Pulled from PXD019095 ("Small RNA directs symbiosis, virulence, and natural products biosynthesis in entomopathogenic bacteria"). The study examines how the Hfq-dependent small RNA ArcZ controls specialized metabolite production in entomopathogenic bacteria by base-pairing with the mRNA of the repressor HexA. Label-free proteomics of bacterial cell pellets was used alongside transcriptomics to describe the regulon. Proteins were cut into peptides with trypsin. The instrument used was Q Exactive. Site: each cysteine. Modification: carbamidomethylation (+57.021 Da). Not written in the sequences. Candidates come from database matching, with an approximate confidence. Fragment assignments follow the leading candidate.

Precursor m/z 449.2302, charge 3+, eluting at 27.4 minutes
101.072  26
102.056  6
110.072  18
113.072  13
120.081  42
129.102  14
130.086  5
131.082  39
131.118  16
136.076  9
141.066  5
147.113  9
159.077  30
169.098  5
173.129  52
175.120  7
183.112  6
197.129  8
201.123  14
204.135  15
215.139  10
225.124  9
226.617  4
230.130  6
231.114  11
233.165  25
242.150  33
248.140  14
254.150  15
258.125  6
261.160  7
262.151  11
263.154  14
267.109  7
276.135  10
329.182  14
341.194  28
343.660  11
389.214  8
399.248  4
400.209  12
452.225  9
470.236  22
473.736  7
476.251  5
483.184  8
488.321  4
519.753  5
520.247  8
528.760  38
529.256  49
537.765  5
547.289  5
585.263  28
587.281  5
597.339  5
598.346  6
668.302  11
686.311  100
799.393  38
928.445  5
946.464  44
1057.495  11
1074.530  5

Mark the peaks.
mz,ion
147.113,y1
204.135,y2
341.194,y3
470.236,y4
585.263,y5
686.311,y6
343.660,y6^2
799.393,y7
946.464,y8
473.736,y8^2
1074.530,y9
537.765,y9^2
159.077,b2
547.289,b5
129.102,y1-H2O
130.086,y1-NH3
452.225,y4-H2O
226.617,y4-H2O^2
668.302,y6-H2O
928.445,y8-H2O
1057.495,y9-NH3
528.760,y9-H2O^2
141.066,b2-H2O
254.150,b3-H2O
131.082,a2
173.129,int SI-CO
183.112,int SI-H2O
197.129,int IT-H2O
201.123,int SI
215.139,int IT
233.165,int FI-CO
242.150,int IQ
248.140,int QF-CO
261.160,int FI
267.109,int EH
276.135,int QF
329.182,int SIQ
389.214,int IQF
476.251,int SIQF
483.184,int TDEH
101.072,imm(Q)
102.056,imm(E)
110.072,imm(H)
120.081,imm(F)
529.256,y9-H2O^2 iso1

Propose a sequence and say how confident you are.
ASIQFITDEHGK
Probability: 0.99

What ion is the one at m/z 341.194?
The peak at m/z 341.194 is the ion y3, which here means the last 3 residues (HGK), charge 1+.

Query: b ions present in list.
b2 and b5.

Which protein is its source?
Helix-turn-helix domain-containing protein (GPY51_04290, A0A6L9JGE5), residues 2 to 13.

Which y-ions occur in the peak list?
y1, y2, y3, y4, y5, y6, y7, y8 and y9.